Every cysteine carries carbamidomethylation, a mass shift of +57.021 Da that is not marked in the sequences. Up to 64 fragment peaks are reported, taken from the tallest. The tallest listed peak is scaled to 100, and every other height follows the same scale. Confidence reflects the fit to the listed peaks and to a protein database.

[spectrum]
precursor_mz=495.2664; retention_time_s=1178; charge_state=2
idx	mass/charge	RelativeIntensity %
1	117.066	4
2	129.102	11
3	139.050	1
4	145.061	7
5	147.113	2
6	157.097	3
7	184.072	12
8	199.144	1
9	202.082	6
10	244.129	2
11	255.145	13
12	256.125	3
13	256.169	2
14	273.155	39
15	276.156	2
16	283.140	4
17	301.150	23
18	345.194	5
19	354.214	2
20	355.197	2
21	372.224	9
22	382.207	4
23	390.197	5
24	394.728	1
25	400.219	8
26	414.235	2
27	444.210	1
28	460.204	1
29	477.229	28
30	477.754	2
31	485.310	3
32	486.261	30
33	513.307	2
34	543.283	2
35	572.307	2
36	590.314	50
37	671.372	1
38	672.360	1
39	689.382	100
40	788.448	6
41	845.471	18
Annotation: a2 117.066; y1-H2O 129.102; b2 145.061; y1 147.113; int(GV) 157.097; b3-H2O 184.072; int(VV) 199.144; b3 202.082; int(SGV) 244.129; a4 273.155; y2 276.156; b4-H2O 283.140; b4 301.150; y6++ 345.194; a5 372.224; b5-H2O 382.207; y3 390.197; y7++ 394.728; b5 400.219; y8-H2O++ 414.235; int(LSNE) 444.210; y4-NH3 460.204; y4 477.229; a6 485.310; parent-H2O++ 486.261; b6 513.307; y5-H2O 572.307; y5 590.314; y6-H2O 671.372; y6-NH3 672.360; y6 689.382; y7 788.448; y8 845.471
Ranking:
#1 GSGVVLSNEK, probability 99%
Formula: C41H72N12O16; Calculated mass: 988.5189 Da; Error: -0.7 ppm; Intensity explained: 94%; Bonds covered: 8 of 9

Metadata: Sample conditions: run type: standard. MS2 fragmentation method: HCD. Source: synthetic peptides.